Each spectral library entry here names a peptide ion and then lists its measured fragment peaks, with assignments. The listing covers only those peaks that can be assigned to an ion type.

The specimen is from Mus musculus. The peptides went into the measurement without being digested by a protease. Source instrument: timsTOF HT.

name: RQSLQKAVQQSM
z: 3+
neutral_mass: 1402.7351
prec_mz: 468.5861
m_z: [299.206, 344.207, 372.194, 397.733, 406.737, 456.275, 457.289, 485.282, 520.307, 613.343]
rel_int: [15.7, 15.4, 23.2, 11.6, 45.8, 56.7, 13.0, 65.7, 47.5, 100.0]
label: ["KAV internal", "a3", "b3", "b7-H2O(2+)", "b7(2+)", "b8(2+)", "a4", "b4", "b9(2+)", "b5"]
Match confidence: high, 99%